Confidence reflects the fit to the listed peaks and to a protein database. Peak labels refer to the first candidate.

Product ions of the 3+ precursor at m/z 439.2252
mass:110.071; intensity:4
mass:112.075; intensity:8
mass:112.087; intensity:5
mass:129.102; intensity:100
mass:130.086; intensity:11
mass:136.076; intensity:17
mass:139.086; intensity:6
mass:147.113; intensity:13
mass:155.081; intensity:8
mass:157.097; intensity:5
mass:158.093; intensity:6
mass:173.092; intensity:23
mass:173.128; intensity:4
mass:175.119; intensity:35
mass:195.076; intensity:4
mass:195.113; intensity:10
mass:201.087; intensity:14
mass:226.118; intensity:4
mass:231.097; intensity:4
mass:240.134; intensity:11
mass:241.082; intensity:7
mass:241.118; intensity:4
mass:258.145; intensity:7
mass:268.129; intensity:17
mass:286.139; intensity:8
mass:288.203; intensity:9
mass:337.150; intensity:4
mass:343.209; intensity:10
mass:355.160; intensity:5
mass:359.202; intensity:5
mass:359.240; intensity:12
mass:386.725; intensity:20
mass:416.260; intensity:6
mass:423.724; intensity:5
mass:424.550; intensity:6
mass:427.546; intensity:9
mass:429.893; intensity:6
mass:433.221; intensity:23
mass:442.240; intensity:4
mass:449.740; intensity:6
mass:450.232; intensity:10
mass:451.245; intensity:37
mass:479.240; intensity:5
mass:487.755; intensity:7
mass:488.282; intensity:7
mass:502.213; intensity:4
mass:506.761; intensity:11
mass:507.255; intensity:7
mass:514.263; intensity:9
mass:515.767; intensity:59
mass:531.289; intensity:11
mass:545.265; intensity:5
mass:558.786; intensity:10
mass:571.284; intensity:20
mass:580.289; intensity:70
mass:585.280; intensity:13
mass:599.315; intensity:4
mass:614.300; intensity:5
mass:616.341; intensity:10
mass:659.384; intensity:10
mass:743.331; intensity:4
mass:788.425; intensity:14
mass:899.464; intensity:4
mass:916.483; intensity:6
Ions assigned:
175.119: y(1)+ +R
288.203: y(2)+ +L
359.240: y(3)+ +A
488.282: y(4)+ +E
616.341: y(5)+ +Q
386.725: y(6)++ +R
451.245: y(7)++ +E
515.767: y(8)++ +Q[+0.9840]
580.289: y(9)++ +E
571.284: b(9)++
158.093: y(1)-NH3+
599.315: y(5)-NH3+
442.240: y(7)-H2O++
506.761: y(8)-H2O++
507.255: y(8)-NH3++
433.221: prec-H2O+++
173.092: int. EA-CO
201.087: int. EA
112.087: imm. R-NH3
Hits:
* REQ[+0.9840]ERQEALR, 90%
PTMs: deamidation on Q3; Elemental formula: C52H90N20O20; Cleavages seen: 9 of 9; Observed mass: 1314.654 Da; Order not fixed by the main ion series: none

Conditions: The sample is from Homo sapiens. The experiment used HCD for fragmentation.